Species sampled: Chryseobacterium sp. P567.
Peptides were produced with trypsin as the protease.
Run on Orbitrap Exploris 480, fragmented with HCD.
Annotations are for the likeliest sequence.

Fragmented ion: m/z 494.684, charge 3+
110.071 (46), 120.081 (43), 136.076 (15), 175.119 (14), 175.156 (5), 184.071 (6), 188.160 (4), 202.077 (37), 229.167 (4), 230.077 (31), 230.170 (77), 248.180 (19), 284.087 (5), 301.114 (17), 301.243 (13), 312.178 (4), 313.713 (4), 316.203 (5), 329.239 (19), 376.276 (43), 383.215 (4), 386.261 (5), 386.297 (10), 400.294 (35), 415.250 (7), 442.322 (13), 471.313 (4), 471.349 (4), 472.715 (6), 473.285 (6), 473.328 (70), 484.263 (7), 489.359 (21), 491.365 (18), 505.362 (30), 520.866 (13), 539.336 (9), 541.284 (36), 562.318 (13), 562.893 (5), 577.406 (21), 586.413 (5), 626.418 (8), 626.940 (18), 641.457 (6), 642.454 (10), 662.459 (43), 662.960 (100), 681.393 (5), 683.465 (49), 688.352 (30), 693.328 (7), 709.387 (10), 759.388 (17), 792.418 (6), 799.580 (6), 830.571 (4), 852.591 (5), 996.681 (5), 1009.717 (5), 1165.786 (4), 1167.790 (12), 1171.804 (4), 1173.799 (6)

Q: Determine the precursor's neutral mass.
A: By the relation M = (m/z − 1.00728) × 3, M is 1481.030 Da.

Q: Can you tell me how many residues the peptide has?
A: 7 residues in total.

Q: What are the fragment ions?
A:
- whole tag, 230.170
- a1, 301.243
- b1, 329.239
- y1, 376.276
- b3^2+, 400.294
- b2, 442.322
- y2, 473.328
- b5^2+, 505.362
- y5^2+, 520.866
- y6^2+, 577.406
- y3, 586.413
- y4, 683.465
- b3, 799.580
- b5, 1009.717

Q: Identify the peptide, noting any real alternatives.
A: (tmt)-VLK(tmt)PLPK(tmt)
Match probability: 99%

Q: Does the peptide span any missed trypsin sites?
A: Zero.

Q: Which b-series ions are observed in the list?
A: b1, b2, b3 and b5.

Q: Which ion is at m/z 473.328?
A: It is y2 at m/z 473.328: the last 2 residues (PK), charge 1+.

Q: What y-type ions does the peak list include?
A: y1, y2, y3, y4, y5 and y6.